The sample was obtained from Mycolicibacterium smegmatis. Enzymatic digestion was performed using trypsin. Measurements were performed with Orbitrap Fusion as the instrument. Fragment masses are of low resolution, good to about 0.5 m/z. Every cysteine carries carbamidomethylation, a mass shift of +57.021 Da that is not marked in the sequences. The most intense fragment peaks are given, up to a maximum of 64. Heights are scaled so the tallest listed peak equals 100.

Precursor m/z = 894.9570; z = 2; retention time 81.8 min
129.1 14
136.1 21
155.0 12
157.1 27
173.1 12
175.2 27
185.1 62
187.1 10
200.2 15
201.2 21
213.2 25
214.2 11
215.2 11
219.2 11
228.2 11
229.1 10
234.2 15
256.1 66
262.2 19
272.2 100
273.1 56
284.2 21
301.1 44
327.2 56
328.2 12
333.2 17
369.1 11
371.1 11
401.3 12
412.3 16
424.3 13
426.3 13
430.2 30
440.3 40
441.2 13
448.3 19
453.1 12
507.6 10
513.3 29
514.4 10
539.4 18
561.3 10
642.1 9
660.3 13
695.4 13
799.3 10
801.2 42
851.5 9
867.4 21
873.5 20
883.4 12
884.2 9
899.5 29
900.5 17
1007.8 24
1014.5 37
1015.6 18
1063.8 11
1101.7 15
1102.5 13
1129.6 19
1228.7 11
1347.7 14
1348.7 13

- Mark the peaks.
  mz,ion
136.1,immonium Y
157.1,y1-H2O
175.2,y1
301.1,b2
430.2,b3-H2O
448.3,b3
513.3,y5
514.4,y5 isotope
561.3,b4
660.3,b5
867.4,y8
1014.5,y9
1015.6,y9 isotope
1129.6,y10
1228.7,y11

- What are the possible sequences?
  HYFLVDFPQEPGALR - confident, 99%

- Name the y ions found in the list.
  y1, y5, y8, y9, y10 and y11.

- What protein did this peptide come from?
  L-threonine dehydratase (ilvA, I7FDH8), residues 347 to 361.